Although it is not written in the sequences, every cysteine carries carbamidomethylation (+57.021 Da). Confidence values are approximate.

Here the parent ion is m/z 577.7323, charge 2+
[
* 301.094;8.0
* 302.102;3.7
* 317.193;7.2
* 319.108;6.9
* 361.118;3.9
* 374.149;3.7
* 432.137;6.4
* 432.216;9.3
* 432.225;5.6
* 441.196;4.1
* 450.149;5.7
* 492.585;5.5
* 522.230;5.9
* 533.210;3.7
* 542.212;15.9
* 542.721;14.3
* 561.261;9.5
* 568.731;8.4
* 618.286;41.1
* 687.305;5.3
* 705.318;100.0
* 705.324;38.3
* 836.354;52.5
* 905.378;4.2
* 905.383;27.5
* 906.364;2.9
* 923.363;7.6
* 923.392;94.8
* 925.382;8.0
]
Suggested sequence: ACSMSGEDAAR 99%
Formula: C42H71N15O19S2
Monoisotopic mass: 1153.4492 Da
Precursor error: +0.7 ppm
Explained intensity: 75%
Bonds covered: 8 of 10
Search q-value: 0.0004
Protein match: Uncharacterized protein (A0A6M4B9T0)
Position in protein: 126-136
Neutral mass: 1153.450 Da
Order not shown by the fragments: A9-R11
Annotated peaks:
705.318  y7
923.392  y9
836.354  y8
618.286  y6
542.212  y10^2+
561.261  y5
432.216  y4
568.731  p-H2O^2+
301.094  b3-H2O
317.193  y3
319.108  b3
432.137  b4-H2O
450.149  b4
687.305  y7-H2O
905.378  y9-H2O
533.210  y10-H2O^2+
906.364  y9-NH3

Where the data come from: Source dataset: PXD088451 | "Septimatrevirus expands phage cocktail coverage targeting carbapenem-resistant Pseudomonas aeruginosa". Proteolytic enzyme: trypsin. Acquisition instrument: timsTOF HT.